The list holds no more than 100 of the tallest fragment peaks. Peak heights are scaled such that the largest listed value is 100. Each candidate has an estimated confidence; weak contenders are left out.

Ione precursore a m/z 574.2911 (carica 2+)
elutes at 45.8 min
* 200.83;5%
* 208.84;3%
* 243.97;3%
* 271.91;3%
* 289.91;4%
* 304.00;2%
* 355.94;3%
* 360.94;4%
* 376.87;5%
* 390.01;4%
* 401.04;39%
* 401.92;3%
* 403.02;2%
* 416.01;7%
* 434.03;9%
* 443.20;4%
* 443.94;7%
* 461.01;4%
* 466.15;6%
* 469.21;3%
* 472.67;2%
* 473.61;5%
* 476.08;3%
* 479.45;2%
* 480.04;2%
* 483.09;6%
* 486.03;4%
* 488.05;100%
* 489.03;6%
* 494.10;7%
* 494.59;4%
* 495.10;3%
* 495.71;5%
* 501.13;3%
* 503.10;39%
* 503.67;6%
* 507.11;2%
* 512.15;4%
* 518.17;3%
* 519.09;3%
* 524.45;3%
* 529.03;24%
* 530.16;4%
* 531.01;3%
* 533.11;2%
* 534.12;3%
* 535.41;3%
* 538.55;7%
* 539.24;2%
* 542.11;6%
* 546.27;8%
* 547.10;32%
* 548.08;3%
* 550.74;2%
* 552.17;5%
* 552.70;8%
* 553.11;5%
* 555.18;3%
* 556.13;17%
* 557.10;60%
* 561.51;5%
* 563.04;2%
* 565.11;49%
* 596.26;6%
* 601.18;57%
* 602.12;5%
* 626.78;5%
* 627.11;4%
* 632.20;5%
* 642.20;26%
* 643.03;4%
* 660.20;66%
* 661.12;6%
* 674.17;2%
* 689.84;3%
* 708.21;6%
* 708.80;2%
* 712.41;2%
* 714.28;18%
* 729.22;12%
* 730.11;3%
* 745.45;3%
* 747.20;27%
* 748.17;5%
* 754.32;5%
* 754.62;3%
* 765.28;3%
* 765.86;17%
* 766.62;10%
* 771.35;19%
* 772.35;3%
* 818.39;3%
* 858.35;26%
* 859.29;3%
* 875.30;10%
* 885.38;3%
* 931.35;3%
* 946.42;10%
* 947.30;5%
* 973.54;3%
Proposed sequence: AAM(ox)SGLLSPER (prob. 0.99)
PTMs: oxidation on M3
Elemental formula: C47H82N14O17S
Share of listed intensity explained: 62%
Bond coverage: 8 of 10
Explained peaks: 271.91: b_3-H2O, 289.91: b_3, 304.00: y_2, 401.04: y_3, 401.92: y_3 iso1, 416.01: b_5-H2O, 434.03: b_5, 488.05: y_4, 489.03: y_4 iso1, 503.10: y_9++, 529.03: b_6-H2O, 530.16: b_6-H2O iso1, 547.10: b_6, 548.08: b_6 iso1, 565.11: parent-H2O++, 601.18: y_5, 602.12: y_5 iso1, 642.20: b_7-H2O, 643.03: b_7-H2O iso1, 660.20: b_7, 661.12: b_7 iso1, 714.28: y_6, 729.22: b_8-H2O, 730.11: b_8-H2O iso1, 747.20: b_8, 748.17: b_8 iso1, 754.32: y_7-NH3, 771.35: y_7, 772.35: y_7 iso1, 858.35: y_8, 859.29: y_8 iso1

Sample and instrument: The sample derives from Rhizobium cf. leguminosarum. Sample conditions: material: whole cell lysate; treatment: sulfoquinovose. The sample was digested using trypsin. Peptides were fragmented with CID and the spectra were recorded on LTQ Orbitrap Elite. Fragment masses are of low resolution, good to about 0.5 m/z.